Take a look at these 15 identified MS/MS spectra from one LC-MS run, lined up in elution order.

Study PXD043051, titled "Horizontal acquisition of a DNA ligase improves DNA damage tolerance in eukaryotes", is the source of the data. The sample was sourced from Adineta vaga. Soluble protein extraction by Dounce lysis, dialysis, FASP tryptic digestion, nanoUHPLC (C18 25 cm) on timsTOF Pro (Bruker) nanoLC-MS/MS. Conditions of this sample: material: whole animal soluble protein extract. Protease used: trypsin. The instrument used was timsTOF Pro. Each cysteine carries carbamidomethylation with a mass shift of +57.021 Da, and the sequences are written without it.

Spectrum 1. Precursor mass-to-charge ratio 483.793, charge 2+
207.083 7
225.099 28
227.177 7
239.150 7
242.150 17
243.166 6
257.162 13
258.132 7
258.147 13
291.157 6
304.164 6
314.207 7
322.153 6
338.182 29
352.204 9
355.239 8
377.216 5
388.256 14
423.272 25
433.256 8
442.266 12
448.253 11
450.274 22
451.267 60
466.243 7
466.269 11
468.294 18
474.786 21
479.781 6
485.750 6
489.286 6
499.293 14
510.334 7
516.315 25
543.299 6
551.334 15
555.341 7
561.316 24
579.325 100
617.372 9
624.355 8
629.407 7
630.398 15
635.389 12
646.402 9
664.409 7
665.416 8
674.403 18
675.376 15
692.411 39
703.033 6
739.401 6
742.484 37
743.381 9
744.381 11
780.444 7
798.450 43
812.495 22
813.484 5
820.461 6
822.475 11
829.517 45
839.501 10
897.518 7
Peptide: HSLIQIQK
Probability correct: 99%
Matched intensity: 61%
Measured neutral mass: 965.571 Da
Peak identities: 225.10 [b2+], 227.18 [LI internal], 242.15 [IQ internal], 257.16 [y2-H2O+], 258.15 [y2-NH3+], 314.21 [SLI internal], 338.18 [b3+], 388.26 [y3+], 423.27 [a4+], 433.26 [b4-H2O+], 442.27 [SLIQ internal], 451.27 [b4+], 474.79 [precursor-H2O++], 499.29 [y4-NH3+], 516.32 [y4+], 551.33 [a5+], 561.32 [b5-H2O+], 579.33 [b5+], 674.40 [b6-H2O+], 692.41 [b6+], 742.48 [y6+], 812.50 [y7-NH3+], 820.46 [b7+], 829.52 [y7+]

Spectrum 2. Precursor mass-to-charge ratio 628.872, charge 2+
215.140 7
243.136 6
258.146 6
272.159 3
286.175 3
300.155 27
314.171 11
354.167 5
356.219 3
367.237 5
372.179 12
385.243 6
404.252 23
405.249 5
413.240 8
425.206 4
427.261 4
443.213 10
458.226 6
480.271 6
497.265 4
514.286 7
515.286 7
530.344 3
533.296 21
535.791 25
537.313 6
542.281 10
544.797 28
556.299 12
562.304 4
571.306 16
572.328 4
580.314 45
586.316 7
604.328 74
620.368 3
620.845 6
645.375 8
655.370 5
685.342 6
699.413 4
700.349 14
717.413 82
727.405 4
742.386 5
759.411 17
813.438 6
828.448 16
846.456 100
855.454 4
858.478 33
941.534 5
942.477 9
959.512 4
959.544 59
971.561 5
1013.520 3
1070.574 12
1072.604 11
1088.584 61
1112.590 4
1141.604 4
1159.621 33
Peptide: IATIVNDNRIK
Probability correct: 90%
Matched intensity: 10%
Measured neutral mass: 1255.729 Da
Peak identities: 286.18 [b3+], 530.34 [y4+], 572.33 [y10++], 620.37 [precursor-NH3++], 645.38 [y5+], 727.41 [b7+], 742.39 [y6-NH3+], 759.41 [y6+], 858.48 [y7+], 971.56 [y8+], 1072.60 [y9+]
Probable second peptide in the scan: VAELELAEKEK/2 at m/z 629.85, with 300.16 [b3+], 404.25 [y3+], 413.24 [b4+], 533.30 [y4+], 542.28 [b5+], 604.33 [y5+], 655.37 [b6+], 717.41 [y6+], 846.46 [y7+], 959.54 [y8+], 1088.58 [y9+], 1112.59 [b10+], 1159.62 [y10+]

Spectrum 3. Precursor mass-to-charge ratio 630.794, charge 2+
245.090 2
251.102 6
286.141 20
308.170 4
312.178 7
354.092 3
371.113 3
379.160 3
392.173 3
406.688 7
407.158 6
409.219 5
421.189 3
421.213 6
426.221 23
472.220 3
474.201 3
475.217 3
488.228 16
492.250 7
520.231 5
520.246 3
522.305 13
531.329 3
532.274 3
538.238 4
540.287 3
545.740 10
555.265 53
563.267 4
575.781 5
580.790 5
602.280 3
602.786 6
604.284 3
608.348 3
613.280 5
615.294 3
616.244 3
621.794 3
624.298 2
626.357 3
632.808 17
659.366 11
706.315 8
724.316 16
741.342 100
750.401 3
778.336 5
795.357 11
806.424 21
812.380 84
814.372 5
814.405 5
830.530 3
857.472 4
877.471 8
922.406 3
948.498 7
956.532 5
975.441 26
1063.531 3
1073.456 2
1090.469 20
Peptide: GLDYAWENHR
Probability correct: 99%
Matched intensity: 65%
Measured neutral mass: 1259.573 Da
Peak identities: 286.14 [b3+], 312.18 [y2+], 406.69 [y6++], 421.19 [YAW internal], 426.22 [y3+], 488.23 [y7++], 520.25 [b5+], 538.24 [y4-NH3+], 545.74 [y8++], 555.27 [y4+], 602.28 [y9++], 621.79 [precursor-H2O++], 706.32 [b6+], 724.32 [y5-NH3+], 741.34 [y5+], 795.36 [y6-NH3+], 812.38 [y6+], 975.44 [y7+], 1073.46 [y8-NH3+], 1090.47 [y8+]

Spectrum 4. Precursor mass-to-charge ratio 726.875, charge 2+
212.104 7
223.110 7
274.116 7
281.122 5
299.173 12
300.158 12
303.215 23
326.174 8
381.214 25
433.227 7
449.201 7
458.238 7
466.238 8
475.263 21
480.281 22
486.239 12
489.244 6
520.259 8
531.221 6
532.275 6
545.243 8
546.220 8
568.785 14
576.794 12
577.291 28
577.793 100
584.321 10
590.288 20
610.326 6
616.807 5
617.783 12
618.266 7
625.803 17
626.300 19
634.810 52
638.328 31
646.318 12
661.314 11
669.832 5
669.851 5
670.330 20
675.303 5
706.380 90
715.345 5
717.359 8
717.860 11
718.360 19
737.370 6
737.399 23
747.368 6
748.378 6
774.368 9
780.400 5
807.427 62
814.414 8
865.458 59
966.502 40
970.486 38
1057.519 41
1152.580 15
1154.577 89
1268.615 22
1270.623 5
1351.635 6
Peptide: LANPSYTPEVYAK
Probability correct: 99%
Matched intensity: 60%
Measured neutral mass: 1451.735 Da
Peak identities: 212.10 [NP internal], 299.17 [b3+], 326.17 [PEV internal], 381.21 [y3+], 449.20 [PSYT internal], 466.24 [b5-NH3+], 480.28 [y4+], 520.26 [y9-H2O++], 568.79 [y10-H2O++], 577.79 [y10++], 625.80 [y11-H2O++], 626.30 [y11-NH3++], 634.81 [y11++], 646.32 [b6+], 661.31 [y12-H2O++], 670.33 [y12++], 675.30 [PSYTPE internal], 706.38 [y6+], 717.86 [precursor-H2O++], 718.36 [precursor-NH3++], 747.37 [b7+], 807.43 [y7+], 970.49 [y8+], 1057.52 [y9+], 1154.58 [y10+], 1268.62 [y11+]

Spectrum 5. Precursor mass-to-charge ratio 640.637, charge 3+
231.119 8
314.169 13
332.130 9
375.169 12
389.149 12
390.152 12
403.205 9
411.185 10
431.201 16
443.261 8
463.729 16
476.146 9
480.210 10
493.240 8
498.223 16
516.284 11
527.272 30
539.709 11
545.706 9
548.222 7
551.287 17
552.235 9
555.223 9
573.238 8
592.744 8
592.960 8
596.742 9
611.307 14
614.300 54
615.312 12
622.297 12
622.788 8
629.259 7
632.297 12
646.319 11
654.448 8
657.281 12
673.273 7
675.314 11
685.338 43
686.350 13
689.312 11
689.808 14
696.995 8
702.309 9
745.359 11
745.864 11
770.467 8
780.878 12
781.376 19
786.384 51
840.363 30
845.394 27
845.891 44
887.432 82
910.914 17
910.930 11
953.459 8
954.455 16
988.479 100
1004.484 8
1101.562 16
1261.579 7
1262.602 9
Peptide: VMEAIDCITTTASSHQR
Probability correct: 99%
Matched intensity: 60%
Measured neutral mass: 1918.889 Da
Peak identities: 231.12 [b2+], 314.17 [EAI internal], 332.13 [MEA internal], 375.17 [CIT internal], 389.15 [IDC internal], 431.20 [b4+], 527.27 [y4+], 551.29 [y10++], 614.30 [y5+], 622.30 [y11-H2O++], 622.79 [y11-NH3++], 685.34 [y6+], 745.36 [y13++], 745.86 [y13++ M+1], 780.88 [y14++], 781.38 [y14++ M+1], 786.38 [y7+], 845.39 [y15++], 845.89 [y15++ M+1], 887.43 [y8+], 910.91 [y16++], 988.48 [y9+], 1101.56 [y10+], 1261.58 [y11+]

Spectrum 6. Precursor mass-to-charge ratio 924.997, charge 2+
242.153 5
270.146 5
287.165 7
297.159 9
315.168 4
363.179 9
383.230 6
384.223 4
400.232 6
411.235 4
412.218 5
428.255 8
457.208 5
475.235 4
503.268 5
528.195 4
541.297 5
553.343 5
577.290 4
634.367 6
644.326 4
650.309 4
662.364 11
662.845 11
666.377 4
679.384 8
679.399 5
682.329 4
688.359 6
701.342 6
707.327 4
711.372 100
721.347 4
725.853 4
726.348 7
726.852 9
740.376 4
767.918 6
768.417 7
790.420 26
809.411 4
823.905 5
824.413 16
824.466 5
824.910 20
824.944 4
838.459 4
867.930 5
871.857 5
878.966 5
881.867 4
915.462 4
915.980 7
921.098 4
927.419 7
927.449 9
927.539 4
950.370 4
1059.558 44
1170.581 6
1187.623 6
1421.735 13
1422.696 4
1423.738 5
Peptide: GGSIIPHQPSAMNTVLAR
Probability correct: 90%
Matched intensity: 52%
Measured neutral mass: 1847.979 Da
Peak identities: 297.16 [b4-H2O+], 315.17 [b4+], 363.18 [PHQ internal], 428.26 [b5+], 634.37 [a7+], 662.36 [b7+], 662.85 [y12++], 711.37 [y13++], 767.92 [y14++], 768.42 [y14++ M+1], 790.42 [b8+], 824.47 [y15++], 915.98 [precursor-H2O++], 1059.56 [y10+], 1170.58 [y11-NH3+], 1187.62 [y11+], 1421.74 [y13+]

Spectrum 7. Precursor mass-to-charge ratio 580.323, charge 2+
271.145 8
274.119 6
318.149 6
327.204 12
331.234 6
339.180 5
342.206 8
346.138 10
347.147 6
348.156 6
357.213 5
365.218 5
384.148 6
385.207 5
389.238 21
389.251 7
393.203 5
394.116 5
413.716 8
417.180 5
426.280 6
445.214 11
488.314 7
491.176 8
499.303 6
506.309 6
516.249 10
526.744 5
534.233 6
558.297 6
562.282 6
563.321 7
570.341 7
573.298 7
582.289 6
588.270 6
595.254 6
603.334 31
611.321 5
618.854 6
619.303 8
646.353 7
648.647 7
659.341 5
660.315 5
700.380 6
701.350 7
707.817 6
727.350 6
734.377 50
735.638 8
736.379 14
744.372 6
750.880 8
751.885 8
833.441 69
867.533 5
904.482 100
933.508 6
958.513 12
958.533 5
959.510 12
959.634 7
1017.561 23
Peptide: AAIAVMDVIEK
Probability correct: 99%
Matched intensity: 47%
Measured neutral mass: 1158.631 Da
Peak identities: 327.20 [b4+], 389.24 [y3+], 417.18 [AVMD internal], 445.21 [VMDV internal], 488.31 [y4+], 603.33 [y5+], 734.38 [y6+], 833.44 [y7+], 904.48 [y8+], 1017.56 [y9+]

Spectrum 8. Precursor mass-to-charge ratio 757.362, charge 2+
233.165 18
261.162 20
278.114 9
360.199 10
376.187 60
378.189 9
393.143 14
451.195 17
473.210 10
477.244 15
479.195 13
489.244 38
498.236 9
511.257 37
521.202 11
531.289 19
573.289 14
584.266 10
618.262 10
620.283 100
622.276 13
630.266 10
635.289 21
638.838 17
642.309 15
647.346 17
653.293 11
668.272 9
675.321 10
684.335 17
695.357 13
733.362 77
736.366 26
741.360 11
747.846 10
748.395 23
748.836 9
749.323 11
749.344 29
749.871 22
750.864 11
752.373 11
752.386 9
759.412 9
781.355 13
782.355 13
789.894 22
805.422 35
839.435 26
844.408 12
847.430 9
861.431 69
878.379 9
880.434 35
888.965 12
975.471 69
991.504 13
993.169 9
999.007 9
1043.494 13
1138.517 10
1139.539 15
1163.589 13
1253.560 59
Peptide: FIDYNQLMEANR
Probability correct: 99%
Matched intensity: 48%
Measured neutral mass: 1512.709 Da
Peak identities: 233.17 [a2+], 261.16 [b2+], 278.11 [YN internal], 360.20 [y3+], 376.19 [b3+], 393.14 [DYN internal], 489.24 [y4+], 521.20 [DYNQ internal], 620.28 [y5+], 635.29 [b5-H2O+], 653.29 [b5+], 675.32 [y11-NH3++], 733.36 [y6+], 748.84 [precursor-NH3++], 781.36 [b6+], 844.41 [y7-NH3+], 861.43 [y7+], 975.47 [y8+], 1138.52 [y9+], 1253.56 [y10+]

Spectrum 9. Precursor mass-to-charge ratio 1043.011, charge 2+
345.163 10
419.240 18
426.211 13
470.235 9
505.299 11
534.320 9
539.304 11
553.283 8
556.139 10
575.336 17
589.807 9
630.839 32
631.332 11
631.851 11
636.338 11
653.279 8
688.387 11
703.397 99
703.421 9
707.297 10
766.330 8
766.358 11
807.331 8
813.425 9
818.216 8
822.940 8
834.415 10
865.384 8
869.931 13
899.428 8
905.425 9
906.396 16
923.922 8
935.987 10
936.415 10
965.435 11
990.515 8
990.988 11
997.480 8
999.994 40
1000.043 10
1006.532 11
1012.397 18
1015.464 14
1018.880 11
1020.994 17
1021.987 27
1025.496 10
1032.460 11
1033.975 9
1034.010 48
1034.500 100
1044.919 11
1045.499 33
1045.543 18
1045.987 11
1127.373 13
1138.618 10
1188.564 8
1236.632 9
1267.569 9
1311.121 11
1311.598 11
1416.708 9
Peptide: EAFASFGDVIETDQRPFR
Probability correct: 90%
Matched intensity: 35%
Measured neutral mass: 2084.007 Da
Peak identities: 419.24 [y3+], 575.34 [y4+], 630.84 [y10++], 703.40 [y5+], 807.33 [b8-H2O+], 906.40 [b9-H2O+], 1034.01 [precursor-H2O++], 1034.50 [precursor-NH3++], 1267.57 [b12+]

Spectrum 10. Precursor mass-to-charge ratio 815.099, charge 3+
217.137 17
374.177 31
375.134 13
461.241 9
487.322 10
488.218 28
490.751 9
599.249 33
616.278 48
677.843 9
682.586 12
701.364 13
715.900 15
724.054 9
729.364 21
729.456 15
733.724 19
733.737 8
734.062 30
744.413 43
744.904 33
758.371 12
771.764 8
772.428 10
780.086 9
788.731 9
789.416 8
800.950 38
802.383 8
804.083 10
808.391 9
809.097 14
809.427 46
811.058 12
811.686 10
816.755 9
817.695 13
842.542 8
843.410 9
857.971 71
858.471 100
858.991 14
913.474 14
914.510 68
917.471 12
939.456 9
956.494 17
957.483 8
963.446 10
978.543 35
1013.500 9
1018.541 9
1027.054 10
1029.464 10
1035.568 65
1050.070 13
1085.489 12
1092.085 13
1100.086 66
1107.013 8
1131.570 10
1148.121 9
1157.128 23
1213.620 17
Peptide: MLENQLNLGSDRTEILEVQLK
Probability correct: 99%
Matched intensity: 69%
Measured neutral mass: 2442.275 Da
Peak identities: 217.14 [a2+], 374.18 [b3+], 487.32 [y4+], 488.22 [b4+], 599.25 [b5-NH3+], 616.28 [b5+], 701.36 [a6+], 715.90 [y12++], 729.36 [b6+], 729.46 [y6+], 733.72 [y19+++], 734.06 [y19+++ M+1], 744.41 [y13++], 800.95 [y14++], 809.10 [precursor-H2O+++], 809.43 [precursor-NH3+++], 842.54 [y7+], 843.41 [b7+], 857.97 [y15++], 858.47 [y15++ M+1], 914.51 [y16++], 939.46 [b8-NH3+], 956.49 [b8+], 978.54 [y17++], 1013.50 [b9+], 1027.05 [y18-NH3++], 1035.57 [y18++], 1100.09 [y19++], 1148.12 [y20-NH3++]

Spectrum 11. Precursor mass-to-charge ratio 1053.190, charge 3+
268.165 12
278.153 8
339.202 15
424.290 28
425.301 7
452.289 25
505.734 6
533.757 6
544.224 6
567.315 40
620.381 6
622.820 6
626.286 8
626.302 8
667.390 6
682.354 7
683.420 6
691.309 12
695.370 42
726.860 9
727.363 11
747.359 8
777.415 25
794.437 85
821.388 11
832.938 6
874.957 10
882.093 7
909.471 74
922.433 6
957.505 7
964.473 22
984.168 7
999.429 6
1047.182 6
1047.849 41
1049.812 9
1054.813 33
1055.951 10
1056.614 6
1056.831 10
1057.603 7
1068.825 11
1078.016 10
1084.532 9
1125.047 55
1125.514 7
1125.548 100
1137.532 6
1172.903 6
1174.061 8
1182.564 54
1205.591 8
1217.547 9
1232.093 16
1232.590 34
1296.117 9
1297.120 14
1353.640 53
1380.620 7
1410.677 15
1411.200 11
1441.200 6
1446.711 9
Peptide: GPIAIDQVDPQGNFIVIENAGSTGKDQDMK
Probability correct: 85%
Matched intensity: 65%
Measured neutral mass: 3156.548 Da
Peak identities: 268.17 [b3+], 278.15 [y2+], 339.20 [b4+], 424.29 [a5+], 452.29 [b5+], 567.32 [b6+], 626.29 [y12++], 695.37 [b7+], 747.36 [y14++], 777.42 [b8-NH3+], 794.44 [b8+], 821.39 [y7+], 909.47 [b9+], 922.43 [y8+], 1047.18 [precursor-H2O+++], 1125.05 [y21++], 1125.55 [y21++ M+1], 1137.53 [y11+], 1174.06 [y22-NH3++], 1182.56 [y22++], 1232.09 [y23++], 1232.59 [y23++ M+1], 1296.12 [y24++], 1353.64 [y25++], 1380.62 [y13+]

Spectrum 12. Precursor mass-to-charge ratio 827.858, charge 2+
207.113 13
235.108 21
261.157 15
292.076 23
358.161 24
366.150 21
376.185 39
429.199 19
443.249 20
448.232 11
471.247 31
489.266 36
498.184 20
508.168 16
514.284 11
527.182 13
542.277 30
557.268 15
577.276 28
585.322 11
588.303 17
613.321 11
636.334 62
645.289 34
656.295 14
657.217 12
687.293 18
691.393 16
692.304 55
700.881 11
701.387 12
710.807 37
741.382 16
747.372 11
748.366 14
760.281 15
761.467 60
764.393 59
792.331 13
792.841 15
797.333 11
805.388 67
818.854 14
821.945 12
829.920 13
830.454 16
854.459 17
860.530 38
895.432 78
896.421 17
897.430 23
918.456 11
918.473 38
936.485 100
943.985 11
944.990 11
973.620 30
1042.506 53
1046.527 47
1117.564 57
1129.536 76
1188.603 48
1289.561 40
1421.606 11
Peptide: AYMCSFMQFIDGGK
Probability correct: 99%
Matched intensity: 39%
Measured neutral mass: 1653.701 Da
Peak identities: 207.11 [a2+], 235.11 [b2+], 261.16 [y3+], 366.15 [b3+], 376.19 [y4+], 471.25 [y5-H2O+], 489.27 [y5+], 508.17 [b4-H2O+], 636.33 [y6+], 645.29 [y11++], 710.81 [y12++], 747.37 [y7-NH3+], 760.28 [b6+], 764.39 [y7+], 792.33 [y13++], 818.85 [precursor-H2O++], 895.43 [y8+], 1042.51 [y9+], 1129.54 [y10+], 1289.56 [y11+]

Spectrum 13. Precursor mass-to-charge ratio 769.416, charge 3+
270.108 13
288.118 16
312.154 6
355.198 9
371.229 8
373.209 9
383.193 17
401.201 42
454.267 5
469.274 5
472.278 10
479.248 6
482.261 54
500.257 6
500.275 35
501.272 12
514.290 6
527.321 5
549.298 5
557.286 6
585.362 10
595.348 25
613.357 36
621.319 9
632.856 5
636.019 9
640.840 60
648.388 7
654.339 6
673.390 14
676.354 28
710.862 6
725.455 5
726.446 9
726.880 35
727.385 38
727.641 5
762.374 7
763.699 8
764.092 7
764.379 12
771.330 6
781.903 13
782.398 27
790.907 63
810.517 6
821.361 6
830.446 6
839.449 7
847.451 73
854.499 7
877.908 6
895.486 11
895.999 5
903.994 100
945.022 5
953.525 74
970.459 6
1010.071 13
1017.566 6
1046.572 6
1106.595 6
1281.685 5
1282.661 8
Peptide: ESALVLLQTAPMHIEVADLQK
Probability correct: 90%
Matched intensity: 80%
Measured neutral mass: 2305.226 Da
Peak identities: 270.11 [b3-H2O+], 288.12 [b3+], 371.23 [y3-NH3+], 373.21 [a4+], 383.19 [b4-H2O+], 401.20 [b4+], 472.28 [a5+], 479.25 [PMHI internal], 482.26 [b5-H2O+], 500.28 [b5+], 557.29 [y5-NH3+], 585.36 [a6+], 595.35 [b6-H2O+], 613.36 [b6+], 640.84 [y11++], 673.39 [y6+], 676.35 [y12++], 726.45 [b7+], 726.88 [y13++], 727.39 [y13++ M+1], 781.90 [y14-H2O++], 782.40 [y14-NH3++], 790.91 [y14++], 847.45 [y15++], 854.50 [b8+], 895.49 [y16-NH3++], 903.99 [y16++], 945.02 [y17-NH3++], 953.53 [y17++], 1010.07 [y18++], 1106.60 [b11-NH3+]

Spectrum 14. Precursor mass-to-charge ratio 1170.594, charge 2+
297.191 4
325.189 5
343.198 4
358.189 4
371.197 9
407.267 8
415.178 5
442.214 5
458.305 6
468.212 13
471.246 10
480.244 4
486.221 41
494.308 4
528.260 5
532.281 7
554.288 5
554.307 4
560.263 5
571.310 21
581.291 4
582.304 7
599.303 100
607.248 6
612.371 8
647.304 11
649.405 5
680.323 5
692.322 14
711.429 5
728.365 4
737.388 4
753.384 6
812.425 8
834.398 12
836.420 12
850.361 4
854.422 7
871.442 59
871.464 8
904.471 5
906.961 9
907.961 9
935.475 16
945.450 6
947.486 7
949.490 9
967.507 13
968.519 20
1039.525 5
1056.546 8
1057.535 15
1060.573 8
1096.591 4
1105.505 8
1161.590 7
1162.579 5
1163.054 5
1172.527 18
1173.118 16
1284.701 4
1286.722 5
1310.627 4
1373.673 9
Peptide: IDIEGAPGTLYDGENFQLLFK
Probability correct: 90%
Matched intensity: 47%
Measured neutral mass: 2339.173 Da
Peak identities: 407.27 [y3+], 471.25 [b4+], 528.26 [b5+], 571.31 [a6+], 581.29 [b6-H2O+], 599.30 [b6+], 647.30 [PGTLYD internal], 753.38 [b8+], 836.42 [b9-H2O+], 854.42 [b9+], 871.44 [y15++], 906.96 [y16++], 935.48 [y17++], 949.49 [b10-H2O+], 967.51 [b10+], 1056.55 [y19++], 1161.59 [precursor-H2O++], 1373.67 [y11+]

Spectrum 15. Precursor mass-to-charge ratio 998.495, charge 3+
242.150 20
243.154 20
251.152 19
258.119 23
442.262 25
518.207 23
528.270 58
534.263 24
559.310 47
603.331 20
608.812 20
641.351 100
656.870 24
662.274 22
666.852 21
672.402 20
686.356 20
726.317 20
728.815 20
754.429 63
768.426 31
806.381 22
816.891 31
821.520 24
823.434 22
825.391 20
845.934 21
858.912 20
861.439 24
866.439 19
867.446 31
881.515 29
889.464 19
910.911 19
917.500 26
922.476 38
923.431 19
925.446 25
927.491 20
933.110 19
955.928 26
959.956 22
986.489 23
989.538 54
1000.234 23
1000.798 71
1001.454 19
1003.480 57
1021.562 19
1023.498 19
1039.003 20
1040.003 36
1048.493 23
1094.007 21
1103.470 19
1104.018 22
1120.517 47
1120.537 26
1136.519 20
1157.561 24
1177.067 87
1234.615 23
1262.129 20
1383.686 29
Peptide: VEIEGIIYASSQDVVHLWEVDIYCR
Probability correct: 90%
Matched intensity: 30%
Measured neutral mass: 2992.463 Da
Peak identities: 528.27 [b5+], 641.35 [b6+], 726.32 [y5+], 754.43 [b7+], 825.39 [y6+], 917.50 [b8+], 927.49 [b17++], 959.96 [y15++], 1003.48 [y16++], 1039.00 [y17++], 1120.52 [y18++], 1177.07 [y19++], 1262.13 [y21++]